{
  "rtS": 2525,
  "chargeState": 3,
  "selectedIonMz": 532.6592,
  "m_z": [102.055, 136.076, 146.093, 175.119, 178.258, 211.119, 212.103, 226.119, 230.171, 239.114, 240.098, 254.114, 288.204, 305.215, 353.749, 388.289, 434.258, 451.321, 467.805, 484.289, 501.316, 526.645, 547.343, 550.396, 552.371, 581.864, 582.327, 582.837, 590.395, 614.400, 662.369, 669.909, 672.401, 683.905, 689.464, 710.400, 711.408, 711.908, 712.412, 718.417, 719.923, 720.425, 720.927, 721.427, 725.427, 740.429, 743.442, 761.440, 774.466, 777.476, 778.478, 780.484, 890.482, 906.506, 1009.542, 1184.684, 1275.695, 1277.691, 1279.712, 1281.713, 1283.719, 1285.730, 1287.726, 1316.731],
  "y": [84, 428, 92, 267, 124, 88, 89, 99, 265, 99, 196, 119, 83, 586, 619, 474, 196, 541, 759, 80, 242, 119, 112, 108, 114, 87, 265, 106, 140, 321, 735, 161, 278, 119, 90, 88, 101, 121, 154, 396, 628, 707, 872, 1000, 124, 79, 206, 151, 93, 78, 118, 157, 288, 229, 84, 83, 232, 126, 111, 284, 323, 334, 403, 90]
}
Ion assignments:
E immonium	102.055
whole tag	305.215
y3(2+)	353.749
b1	434.258
y1	451.321
y5(2+)	467.805
VEVR internal	484.289
b2	547.343
y7(2+)	581.864
y2-NH3	590.395
b3	662.369
y3-NH3	689.464
b4	761.440
b5	890.482
Peptide candidates:
- [+304.2071]-EIDVEVRK[+304.2071] - 99%
Mods: a TMTpro tag on the N-terminus and a TMTpro tag on K8
Intensity explained: 28%
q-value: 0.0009
Protein match: Pyruvate dehydrogenase E1 component subunit alpha, somatic form, mitochondrial (Pdha1, P35486)
Location: 337-344
Taxon: Mus musculus
Residues whose order the peaks leave open: V6-R7

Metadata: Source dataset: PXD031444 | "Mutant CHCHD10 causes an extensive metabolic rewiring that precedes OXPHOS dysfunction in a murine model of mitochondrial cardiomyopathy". Species of origin: Mus musculus. Conditions of this sample: material: heart. Proteolysis: trypsin. The mass spectrometer used was Orbitrap Fusion Lumos, with HCD as the fragmentation method.